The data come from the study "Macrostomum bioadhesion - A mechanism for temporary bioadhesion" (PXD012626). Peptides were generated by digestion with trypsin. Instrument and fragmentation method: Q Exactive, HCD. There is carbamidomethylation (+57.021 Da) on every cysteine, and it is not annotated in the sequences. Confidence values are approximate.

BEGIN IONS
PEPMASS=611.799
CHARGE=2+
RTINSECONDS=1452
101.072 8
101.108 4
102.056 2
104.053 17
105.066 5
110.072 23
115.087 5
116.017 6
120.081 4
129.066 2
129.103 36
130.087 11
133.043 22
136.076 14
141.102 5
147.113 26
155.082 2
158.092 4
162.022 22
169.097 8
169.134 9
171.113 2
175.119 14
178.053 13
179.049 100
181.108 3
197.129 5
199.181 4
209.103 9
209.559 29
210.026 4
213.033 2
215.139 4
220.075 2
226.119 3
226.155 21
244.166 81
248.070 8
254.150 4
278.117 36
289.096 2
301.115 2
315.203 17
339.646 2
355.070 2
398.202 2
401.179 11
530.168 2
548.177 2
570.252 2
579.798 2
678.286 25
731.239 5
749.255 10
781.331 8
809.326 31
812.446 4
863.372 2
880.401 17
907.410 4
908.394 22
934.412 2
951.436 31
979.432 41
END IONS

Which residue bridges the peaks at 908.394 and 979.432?
The interval measures 71.038 and matches alanine (A), residue mass 71.037.

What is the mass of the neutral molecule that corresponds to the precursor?
Computed: 1221.583 Da. Method: (m/z − 1.00728) × 2.

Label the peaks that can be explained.
y1+ +K 147.113
y2+ +P 244.166
y3+ +A 315.203
b3+ +RED 401.179
b5+ +YN 678.286
b5++ 339.646
b6+ +M 809.326
b7+ +V 908.394
b8+ +A 979.432
y1-H2O+ 129.103
y1-NH3+ 130.087
y2-H2O+ 226.155
a6+ 781.331
a7+ 880.401
a8+ 951.436
K immonium 101.108
E immonium 102.056
M immonium 104.053
Y immonium 136.076

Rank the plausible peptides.
REDYNMVAPK
Chance of being right: 0.99
Other candidates: n/a

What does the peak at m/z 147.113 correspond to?
That peak, m/z 147.113, is y1+: the last residue (K), charge 1+.

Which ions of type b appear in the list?
b3, b5, b6, b7 and b8.

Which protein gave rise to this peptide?
Uncharacterized protein (BOX15_Mlig030939g1, A0A267EEY4), residues 437 to 446 (other genes whose proteins hold it: 2).

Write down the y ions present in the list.
y1, y2 and y3.